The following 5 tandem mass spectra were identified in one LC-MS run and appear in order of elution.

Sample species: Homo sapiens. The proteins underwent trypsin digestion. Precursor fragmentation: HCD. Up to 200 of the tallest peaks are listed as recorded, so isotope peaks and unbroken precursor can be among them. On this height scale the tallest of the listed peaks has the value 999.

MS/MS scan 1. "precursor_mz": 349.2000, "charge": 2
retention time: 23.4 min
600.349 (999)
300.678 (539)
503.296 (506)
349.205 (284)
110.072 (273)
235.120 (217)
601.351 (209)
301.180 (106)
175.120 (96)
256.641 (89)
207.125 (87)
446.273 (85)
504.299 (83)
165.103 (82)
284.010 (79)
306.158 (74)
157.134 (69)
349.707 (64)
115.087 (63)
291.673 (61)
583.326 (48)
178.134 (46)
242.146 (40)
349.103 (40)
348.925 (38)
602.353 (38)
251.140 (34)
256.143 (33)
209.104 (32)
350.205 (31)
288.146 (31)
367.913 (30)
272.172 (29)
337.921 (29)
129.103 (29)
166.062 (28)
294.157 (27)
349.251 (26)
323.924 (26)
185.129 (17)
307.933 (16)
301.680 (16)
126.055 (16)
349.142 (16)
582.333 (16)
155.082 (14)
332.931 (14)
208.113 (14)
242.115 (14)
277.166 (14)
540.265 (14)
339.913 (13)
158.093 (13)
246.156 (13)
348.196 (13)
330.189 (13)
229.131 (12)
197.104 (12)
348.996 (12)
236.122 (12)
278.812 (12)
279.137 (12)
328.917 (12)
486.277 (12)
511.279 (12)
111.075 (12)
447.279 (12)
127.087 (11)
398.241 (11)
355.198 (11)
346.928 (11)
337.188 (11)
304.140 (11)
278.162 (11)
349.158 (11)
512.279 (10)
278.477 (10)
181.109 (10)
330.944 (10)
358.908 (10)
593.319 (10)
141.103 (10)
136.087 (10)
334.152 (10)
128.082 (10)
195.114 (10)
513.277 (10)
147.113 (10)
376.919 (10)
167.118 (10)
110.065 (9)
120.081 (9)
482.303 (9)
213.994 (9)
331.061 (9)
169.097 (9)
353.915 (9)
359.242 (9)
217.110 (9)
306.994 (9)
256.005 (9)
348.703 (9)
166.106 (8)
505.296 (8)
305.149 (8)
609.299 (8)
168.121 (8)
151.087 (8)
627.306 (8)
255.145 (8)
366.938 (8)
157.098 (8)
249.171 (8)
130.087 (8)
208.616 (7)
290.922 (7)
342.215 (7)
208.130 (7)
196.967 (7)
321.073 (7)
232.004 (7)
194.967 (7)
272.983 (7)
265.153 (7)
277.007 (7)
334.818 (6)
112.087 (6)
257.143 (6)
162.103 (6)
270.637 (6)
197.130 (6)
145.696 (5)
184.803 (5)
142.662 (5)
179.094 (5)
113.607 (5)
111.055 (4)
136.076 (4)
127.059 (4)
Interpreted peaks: y(1) +R = 175.120 | y(2) +A = 246.156 | y(3) +L = 359.242 | y(4) +S = 446.273 | y(5) +G = 503.296 | y(6) +P = 600.349 | y(6)^2+ = 300.678 | b(2) +PP = 195.114 | y(1)-NH3 = 158.093 | y(2)-NH3 = 229.131 | y(3)-NH3 = 342.215 | y(6)-H2O = 582.333 | y(6)-NH3 = 583.326 | y(6)-H2O^2+ = 291.673 | a(2) = 167.118 | precursor^2+ = 349.205 | int PG-CO = 127.087 | int PG = 155.082 | int LA-CO = 157.134 | int LA = 185.129 | int PGS = 242.115 | int PGSL = 355.198 | immonium R-NH3 = 112.087 | y(6)^2+ 13C = 301.180 | y(6)^2+ 13C2 = 301.680 | precursor^2+ 13C = 349.707 | precursor^2+ 13C2 = 350.205 | y(4) 13C = 447.279 | y(5) 13C = 504.299 | y(6) 13C = 601.351 | y(6) 13C2 = 602.353
Shortlist:
- PPGSLAR: 0.90
Modified residues: none; Chemical formula: C30H52N10O9; Precursor error: -9.2 ppm; Cleavages seen: 6 of 6; Protein's organism: Homo sapiens

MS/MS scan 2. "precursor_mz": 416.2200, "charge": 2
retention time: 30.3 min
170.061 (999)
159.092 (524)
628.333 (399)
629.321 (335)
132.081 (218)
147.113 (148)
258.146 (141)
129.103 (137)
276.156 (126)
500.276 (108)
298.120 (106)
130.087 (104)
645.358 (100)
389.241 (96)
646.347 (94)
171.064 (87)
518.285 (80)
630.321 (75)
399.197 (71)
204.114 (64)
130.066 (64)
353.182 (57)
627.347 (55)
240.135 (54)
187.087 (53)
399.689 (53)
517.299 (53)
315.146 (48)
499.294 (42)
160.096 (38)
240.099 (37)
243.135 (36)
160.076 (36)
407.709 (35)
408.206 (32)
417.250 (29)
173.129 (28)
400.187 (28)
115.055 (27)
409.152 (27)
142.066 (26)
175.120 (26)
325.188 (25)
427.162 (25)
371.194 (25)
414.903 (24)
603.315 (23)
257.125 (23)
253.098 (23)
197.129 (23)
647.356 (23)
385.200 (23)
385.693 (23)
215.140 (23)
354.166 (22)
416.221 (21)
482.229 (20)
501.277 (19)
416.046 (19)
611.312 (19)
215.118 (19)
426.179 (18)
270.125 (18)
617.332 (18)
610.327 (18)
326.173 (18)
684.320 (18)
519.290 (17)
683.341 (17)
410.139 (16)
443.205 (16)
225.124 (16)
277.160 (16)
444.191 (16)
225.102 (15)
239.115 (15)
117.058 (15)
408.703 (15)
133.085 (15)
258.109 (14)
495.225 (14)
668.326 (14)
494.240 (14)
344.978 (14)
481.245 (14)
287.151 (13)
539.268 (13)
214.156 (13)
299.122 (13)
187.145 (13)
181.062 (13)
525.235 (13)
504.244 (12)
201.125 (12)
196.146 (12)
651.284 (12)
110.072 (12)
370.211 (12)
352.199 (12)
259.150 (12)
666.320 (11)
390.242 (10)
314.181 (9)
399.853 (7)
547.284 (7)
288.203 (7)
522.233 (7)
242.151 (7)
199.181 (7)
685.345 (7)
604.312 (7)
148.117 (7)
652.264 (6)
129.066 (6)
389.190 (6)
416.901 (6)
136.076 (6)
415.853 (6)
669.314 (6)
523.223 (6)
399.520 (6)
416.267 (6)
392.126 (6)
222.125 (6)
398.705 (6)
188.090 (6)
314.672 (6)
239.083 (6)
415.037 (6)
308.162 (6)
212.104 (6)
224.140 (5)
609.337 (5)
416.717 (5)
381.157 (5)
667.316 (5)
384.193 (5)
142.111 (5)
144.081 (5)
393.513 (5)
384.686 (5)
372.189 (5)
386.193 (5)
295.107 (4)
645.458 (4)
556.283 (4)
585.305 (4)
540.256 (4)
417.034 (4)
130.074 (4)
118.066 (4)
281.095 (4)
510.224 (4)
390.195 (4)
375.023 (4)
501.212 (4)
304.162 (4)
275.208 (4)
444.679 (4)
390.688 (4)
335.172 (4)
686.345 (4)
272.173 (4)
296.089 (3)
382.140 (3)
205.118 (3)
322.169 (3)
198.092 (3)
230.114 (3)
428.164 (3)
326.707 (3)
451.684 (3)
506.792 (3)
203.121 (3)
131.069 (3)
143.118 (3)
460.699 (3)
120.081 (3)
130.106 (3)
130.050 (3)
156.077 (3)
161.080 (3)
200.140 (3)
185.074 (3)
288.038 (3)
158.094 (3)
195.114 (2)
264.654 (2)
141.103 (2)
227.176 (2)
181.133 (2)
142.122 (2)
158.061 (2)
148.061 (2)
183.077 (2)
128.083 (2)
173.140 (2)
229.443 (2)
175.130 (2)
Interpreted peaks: y(1) +K = 147.113 | y(2) +E = 276.156 | y(3) +I = 389.241 | y(4) +Q = 517.299 | y(5) +Q = 645.358 | b(2) +WQ = 315.146 | b(3) +Q = 443.205 | y(1)-H2O = 129.103 | y(1)-NH3 = 130.087 | y(2)-H2O = 258.146 | y(4)-H2O = 499.294 | y(4)-NH3 = 500.276 | y(5)-H2O = 627.347 | y(5)-NH3 = 628.333 | y(5)-H2O^2+ = 314.181 | y(5)-NH3^2+ = 314.672 | b(2)-NH3 = 298.120 | b(3)-NH3 = 426.179 | b(4)-NH3 = 539.268 | a(2) = 287.151 | precursor-NH3^2+ = 407.709 | precursor^2+ = 416.221 | int QIE-H2O = 353.182 | int QQI = 370.211 | int QIE = 371.194 | immonium W = 159.092 | y(1) 13C = 148.117 | immonium W 13C = 160.096 | y(2)-H2O 13C = 259.150 | y(2) 13C = 277.160 | b(2)-NH3 13C = 299.122 | y(3) 13C = 390.242 | y(4)-NH3 13C = 501.277
Shortlist:
- WQQIEK: 0.90
Modified residues: none; Chemical formula: C38H58N10O11; Precursor error: -3.9 ppm; Cleavages seen: 5 of 5; Protein's organism: Homo sapiens

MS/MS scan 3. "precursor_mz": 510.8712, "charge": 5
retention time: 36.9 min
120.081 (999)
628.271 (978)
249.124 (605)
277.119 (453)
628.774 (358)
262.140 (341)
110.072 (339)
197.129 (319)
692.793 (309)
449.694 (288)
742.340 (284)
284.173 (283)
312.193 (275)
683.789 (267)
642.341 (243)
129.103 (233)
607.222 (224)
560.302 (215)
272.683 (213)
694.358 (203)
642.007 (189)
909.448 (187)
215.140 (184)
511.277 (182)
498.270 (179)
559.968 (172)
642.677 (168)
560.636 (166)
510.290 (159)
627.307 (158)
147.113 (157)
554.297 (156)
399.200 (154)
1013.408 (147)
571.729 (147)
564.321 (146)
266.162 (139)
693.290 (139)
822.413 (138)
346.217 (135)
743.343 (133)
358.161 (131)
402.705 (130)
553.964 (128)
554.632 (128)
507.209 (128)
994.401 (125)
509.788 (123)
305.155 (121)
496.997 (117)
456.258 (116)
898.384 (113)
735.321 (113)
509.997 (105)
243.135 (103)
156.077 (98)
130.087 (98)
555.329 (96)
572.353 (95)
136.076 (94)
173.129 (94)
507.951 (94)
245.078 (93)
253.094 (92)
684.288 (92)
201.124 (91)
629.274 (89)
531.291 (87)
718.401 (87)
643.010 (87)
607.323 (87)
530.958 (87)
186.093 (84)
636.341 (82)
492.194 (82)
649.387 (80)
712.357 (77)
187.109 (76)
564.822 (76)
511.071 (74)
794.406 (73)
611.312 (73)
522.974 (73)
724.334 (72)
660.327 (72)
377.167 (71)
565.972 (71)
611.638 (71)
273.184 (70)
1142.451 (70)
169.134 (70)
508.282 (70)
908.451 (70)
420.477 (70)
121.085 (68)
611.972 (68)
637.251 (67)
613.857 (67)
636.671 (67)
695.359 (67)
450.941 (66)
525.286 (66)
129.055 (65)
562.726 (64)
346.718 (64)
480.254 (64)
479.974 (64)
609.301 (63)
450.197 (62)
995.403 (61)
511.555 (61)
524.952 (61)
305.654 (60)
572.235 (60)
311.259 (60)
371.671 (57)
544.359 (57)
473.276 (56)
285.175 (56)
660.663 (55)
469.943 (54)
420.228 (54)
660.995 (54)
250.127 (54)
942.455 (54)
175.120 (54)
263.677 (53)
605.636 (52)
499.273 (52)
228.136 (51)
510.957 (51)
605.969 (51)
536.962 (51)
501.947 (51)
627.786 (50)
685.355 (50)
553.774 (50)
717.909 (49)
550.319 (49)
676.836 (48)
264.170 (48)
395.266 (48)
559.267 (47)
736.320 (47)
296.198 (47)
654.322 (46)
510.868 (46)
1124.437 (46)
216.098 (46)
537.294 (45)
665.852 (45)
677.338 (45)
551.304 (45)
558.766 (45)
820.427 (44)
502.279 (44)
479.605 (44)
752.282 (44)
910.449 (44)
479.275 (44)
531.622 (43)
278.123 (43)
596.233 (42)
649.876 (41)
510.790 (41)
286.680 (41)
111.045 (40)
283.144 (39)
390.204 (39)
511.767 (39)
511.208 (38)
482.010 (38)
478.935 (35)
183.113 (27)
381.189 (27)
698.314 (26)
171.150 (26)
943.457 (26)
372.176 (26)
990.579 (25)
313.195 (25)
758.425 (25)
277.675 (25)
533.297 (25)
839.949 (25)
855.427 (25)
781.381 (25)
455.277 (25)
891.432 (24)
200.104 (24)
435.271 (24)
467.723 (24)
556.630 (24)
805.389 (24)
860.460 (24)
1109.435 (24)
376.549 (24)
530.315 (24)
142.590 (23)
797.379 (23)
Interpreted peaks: y(1) +K = 147.113 | y(2) +H = 284.173 | y(2)^2+ = 142.590 | y(3) +D = 399.200 | y(3)^2+ = 200.104 | y(4) +V = 498.270 | y(5) +E = 627.307 | y(6) +D = 742.340 | y(6)^2+ = 371.671 | y(7) +L = 855.427 | y(8) +S = 942.455 | y(10)^2+ +SS = 558.766 | y(13)^2+ +VAH = 712.357 | y(17)^3+ = 611.312 | y(18)^3+ +F = 660.327 | b(5) = 572.353 | b(5)^2+ = 286.680 | b(9) = 990.579 | b(10)^2+ +H = 564.321 | b(10)^3+ = 376.549 | b(11)^2+ +V = 613.857 | b(13)^2+ +AH = 717.909 | b(13)^3+ = 478.935 | b(14)^3+ +S = 507.951 | b(15)^3+ +S = 536.962 | b(16)^3+ +S = 565.972 | b(18)^3+ +LD = 642.007 | y(1)-H2O = 129.103 | y(1)-NH3 = 130.087 | y(2)-H2O = 266.162 | y(3)-H2O = 381.189 | y(4)-H2O = 480.254 | y(5)-H2O = 609.301 | y(5)-H2O^2+ = 305.155 | y(6)-H2O = 724.334 | b(4)-H2O = 455.277 | b(4)-NH3 = 456.258 | b(5)-NH3 = 555.329 | b(5)-H2O^2+ = 277.675 | b(7)-H2O = 758.425 | b(8)-NH3 = 860.460 | b(16)-NH3^2+ = 839.949 | a(5) = 544.359 | precursor^5+ = 510.868 | int LDE = 358.161 | immonium H = 110.072 | immonium F = 120.081 | immonium F 13C = 121.085 | y(2) 13C = 285.175 | y(5)-H2O^2+ 13C = 305.654 | y(6)^2+ 13C = 372.176 | y(4) 13C = 499.273 | b(14)^3+ 13C = 508.282 | precursor^5+ 13C = 511.071 | b(15)^3+ 13C = 537.294 | y(10)^2+ 13C = 559.267 | b(10)^2+ 13C = 564.822 | b(18)^3+ 13C = 642.341 | b(18)^3+ 13C2 = 642.677 | b(18)^3+ 13C3 = 643.010 | y(18)^3+ 13C = 660.663 | y(18)^3+ 13C2 = 660.995 | y(6) 13C = 743.343 | y(8) 13C = 943.457
Shortlist:
- KRSTVFGTLHVAHSSSLDEVDHK: 0.99
Modified residues: none; Chemical formula: C110H176N34O36; Precursor error: +8.2 ppm; Cleavages seen: 15 of 22; Protein's organism: Homo sapiens

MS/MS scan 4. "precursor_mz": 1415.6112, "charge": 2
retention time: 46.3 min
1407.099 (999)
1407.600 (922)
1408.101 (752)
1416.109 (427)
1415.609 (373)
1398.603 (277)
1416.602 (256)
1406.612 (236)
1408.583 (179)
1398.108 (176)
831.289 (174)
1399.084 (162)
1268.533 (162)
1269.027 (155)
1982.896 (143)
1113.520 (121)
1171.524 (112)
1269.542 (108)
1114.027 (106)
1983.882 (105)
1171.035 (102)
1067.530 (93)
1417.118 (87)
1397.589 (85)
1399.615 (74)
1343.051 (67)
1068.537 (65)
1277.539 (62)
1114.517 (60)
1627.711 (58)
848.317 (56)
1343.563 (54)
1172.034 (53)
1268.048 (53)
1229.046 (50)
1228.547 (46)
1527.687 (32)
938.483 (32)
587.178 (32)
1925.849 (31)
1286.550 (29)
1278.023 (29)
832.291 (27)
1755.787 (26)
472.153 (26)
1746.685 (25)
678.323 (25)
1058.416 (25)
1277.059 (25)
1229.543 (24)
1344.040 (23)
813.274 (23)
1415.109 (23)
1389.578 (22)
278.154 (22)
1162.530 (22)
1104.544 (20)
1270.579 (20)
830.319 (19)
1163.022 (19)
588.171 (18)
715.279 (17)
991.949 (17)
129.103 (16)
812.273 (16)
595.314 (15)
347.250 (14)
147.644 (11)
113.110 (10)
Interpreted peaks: y(2) +MK = 278.154 | y(5) +RED = 678.323 | y(7) +FI = 938.483 | y(8) +E = 1067.530 | y(12) = 1527.687 | y(14) +EV = 1755.787 | y(16) +GI = 1925.849 | y(17) +G = 1982.896 | y(17)^2+ = 991.949 | y(19)^2+ +KD = 1113.520 | y(20)^2+ +D = 1171.035 | y(21)^2+ +D = 1228.547 | b(7) = 848.317 | y(1)-H2O = 129.103 | y(20)-NH3^2+ = 1162.530 | y(22)-H2O^2+ = 1277.059 | y(22)-NH3^2+ = 1277.539 | y(23)-NH3^2+ = 1343.051 | b(4)-H2O = 472.153 | b(5)-H2O = 587.178 | b(5)-NH3 = 588.171 | b(6)-H2O = 715.279 | b(7)-NH3 = 831.289 | b(10)-NH3 = 1058.416 | b(12)-NH3 = 1286.550 | b(16)-NH3 = 1746.685 | b(22)-H2O^2+ = 1268.048 | b(22)-NH3^2+ = 1268.533 | precursor-H2O^2+ = 1406.612 | precursor-NH3^2+ = 1407.099 | precursor^2+ = 1415.609 | b(7)-NH3 13C = 832.291 | y(8) 13C = 1068.537 | y(19)^2+ 13C = 1114.027 | y(20)-NH3^2+ 13C = 1163.022 | y(21)^2+ 13C = 1229.046 | y(21)^2+ 13C2 = 1229.543 | b(22)-NH3^2+ 13C = 1269.027 | y(23)-NH3^2+ 13C = 1343.563 | precursor-NH3^2+ 13C = 1407.600 | precursor-NH3^2+ 13C2 = 1408.101 | precursor^2+ 13C = 1416.109 | precursor^2+ 13C2 = 1416.602
Shortlist:
- QMDDDKDGGIEVEESDEFIREDMK: 0.90
Modified residues: none; Chemical formula: C115H180N30O49S2; Precursor error: +4.3 ppm; Cleavages seen: 11 of 23; Protein's organism: Homo sapiens

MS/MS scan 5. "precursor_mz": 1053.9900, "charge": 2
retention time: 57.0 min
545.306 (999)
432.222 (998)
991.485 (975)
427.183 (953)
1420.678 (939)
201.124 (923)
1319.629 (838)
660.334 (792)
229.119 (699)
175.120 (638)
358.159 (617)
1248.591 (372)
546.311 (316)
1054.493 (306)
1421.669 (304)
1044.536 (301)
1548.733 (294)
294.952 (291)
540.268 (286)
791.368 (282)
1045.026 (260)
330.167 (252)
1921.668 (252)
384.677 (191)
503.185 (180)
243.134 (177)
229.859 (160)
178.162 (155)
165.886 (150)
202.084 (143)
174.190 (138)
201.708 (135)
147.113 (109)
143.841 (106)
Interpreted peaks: y(1) +R = 175.120 | y(3) +QE = 432.222 | y(4) +L = 545.306 | y(5) +D = 660.334 | y(6) +M = 791.368 | y(8) +SL = 991.485 | y(10) +EQ = 1248.591 | y(11) +A = 1319.629 | y(12) +T = 1420.678 | y(13) +Q = 1548.733 | b(2) +DL = 229.119 | b(3) +E = 358.159 | b(4)-H2O = 427.183 | b(5)-H2O = 540.268 | a(2) = 201.124 | a(3) = 330.167 | int LE = 243.134 | y(4) 13C = 546.311 | y(12) 13C = 1421.669
Shortlist:
- DLESLQTAEQSLMDLQER as its M+1 isotope: 0.85
Modified residues: none; Chemical formula: C86H144N24O35S; Cleavages seen: 12 of 17; Protein's organism: Homo sapiens